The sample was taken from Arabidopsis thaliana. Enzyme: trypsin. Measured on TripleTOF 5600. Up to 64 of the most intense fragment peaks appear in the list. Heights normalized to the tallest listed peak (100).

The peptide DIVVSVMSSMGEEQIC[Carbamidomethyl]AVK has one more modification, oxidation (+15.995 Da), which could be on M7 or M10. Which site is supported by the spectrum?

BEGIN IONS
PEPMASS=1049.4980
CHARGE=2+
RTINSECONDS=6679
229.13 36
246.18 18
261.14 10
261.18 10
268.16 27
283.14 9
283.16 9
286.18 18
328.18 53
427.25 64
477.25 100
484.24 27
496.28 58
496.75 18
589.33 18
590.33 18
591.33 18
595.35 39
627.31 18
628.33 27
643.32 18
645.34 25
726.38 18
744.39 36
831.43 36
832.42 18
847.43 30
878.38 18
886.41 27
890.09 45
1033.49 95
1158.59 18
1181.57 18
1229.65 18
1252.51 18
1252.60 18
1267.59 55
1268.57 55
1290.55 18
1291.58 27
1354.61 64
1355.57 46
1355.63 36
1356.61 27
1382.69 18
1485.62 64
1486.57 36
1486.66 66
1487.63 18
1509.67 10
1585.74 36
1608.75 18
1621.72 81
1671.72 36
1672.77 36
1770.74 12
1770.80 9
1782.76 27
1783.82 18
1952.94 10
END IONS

The ion evidence from b7 at 744.39, y11 at 1267.59 and y12 at 1354.61 matches a modified M10 and not a modification on M7. The site is M10: DIVVSVMSSM[Oxidation]GEEQIC[Carbamidomethyl]AVK.

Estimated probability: 0.99
Assignments: 229.13 b2, 246.18 y2, 268.16 int. VVS-H2O, 286.18 int. VVS, 328.18 b3, 427.25 b4, 477.25 y4, 496.28 b5-H2O, 590.33 y5, 595.35 b6-H2O, 726.38 b7-H2O, 744.39 b7, 831.43 b8, 847.43 y7, 1033.49 y9, 1267.59 y11, 1268.57 y11 isotope, 1354.61 y12, 1355.63 y12 isotope, 1485.62 y13, 1621.72 b15, 1671.72 y15, 1770.80 y16